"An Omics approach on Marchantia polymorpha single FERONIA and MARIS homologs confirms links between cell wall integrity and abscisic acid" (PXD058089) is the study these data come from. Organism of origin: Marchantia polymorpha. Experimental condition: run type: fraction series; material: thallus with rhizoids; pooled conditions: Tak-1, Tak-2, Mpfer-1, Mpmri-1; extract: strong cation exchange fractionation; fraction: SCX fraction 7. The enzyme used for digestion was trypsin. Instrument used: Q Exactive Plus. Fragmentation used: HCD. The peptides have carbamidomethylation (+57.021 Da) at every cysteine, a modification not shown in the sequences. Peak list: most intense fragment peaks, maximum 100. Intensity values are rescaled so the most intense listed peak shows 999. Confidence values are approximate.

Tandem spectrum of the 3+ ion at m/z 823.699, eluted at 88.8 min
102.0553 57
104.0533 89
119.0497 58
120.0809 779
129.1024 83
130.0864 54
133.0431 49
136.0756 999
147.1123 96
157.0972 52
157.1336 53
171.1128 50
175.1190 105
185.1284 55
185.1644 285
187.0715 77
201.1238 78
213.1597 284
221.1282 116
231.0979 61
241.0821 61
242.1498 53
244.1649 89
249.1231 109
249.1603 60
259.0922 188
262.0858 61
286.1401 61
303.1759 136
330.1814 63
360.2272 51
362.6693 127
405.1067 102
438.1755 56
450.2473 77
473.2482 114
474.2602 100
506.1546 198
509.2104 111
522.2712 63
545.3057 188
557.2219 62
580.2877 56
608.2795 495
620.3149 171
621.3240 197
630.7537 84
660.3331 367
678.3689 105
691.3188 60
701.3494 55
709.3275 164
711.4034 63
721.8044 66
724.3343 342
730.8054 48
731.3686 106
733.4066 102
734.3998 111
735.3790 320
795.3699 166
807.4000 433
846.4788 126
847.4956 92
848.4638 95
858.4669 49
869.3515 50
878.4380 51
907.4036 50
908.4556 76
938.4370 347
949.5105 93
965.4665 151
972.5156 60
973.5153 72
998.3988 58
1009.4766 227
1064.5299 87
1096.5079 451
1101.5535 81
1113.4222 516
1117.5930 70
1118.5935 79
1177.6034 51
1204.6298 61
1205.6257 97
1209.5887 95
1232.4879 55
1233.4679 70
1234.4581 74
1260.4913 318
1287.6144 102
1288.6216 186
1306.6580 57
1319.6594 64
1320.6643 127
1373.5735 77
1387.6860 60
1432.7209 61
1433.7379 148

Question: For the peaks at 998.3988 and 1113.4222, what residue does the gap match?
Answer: That is a gap of 115.0234, so it matches aspartate (D) (residue mass 115.0269).

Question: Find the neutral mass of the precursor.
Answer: Neutral mass = 3 × (m/z − 1.00728) = 2468.075 Da.

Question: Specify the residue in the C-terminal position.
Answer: K, lysine.

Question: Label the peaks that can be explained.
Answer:
147.1123 → y1 +K
360.2272 → y3 +NV
474.2602 → y4 +N
545.3057 → y5 +A
660.3331 → y6 +D
807.4000 → y7 +F
938.4370 → y8 +M
1009.4766 → y9 +A
1096.5079 → y10 +S
1209.5887 → y11 +L
438.1755 → b4
509.2104 → b5 +A
608.2795 → b6 +V
709.3275 → b7 +T
869.3515 → b8 +C
998.3988 → b9 +E
1113.4222 → b10 +D
557.2219 → b10²⁺
1260.4913 → b11 +F
630.7537 → b11²⁺
1373.5735 → b12 +L
730.8054 → b13²⁺ +S
129.1024 → y1-H2O
130.0864 → y1-NH3
691.3188 → b7-H2O
721.8044 → b13-H2O²⁺
580.2877 → a6
405.1067 → internal-CED
506.1546 → internal-TCED
102.0553 → imm(E)
104.0533 → imm(M)
120.0809 → imm(F)
133.0431 → imm(C(cam))

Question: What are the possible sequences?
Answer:
1) HDGQAVTCEDFLSAMFDANNVK: 0.99

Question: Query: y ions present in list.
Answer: y1, y3, y4, y5, y6, y7, y8, y9, y10 and y11.

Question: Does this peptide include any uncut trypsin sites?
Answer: Count: 0.

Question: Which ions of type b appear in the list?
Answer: b4, b5, b6, b7, b8, b9, b10, b11, b12 and b13.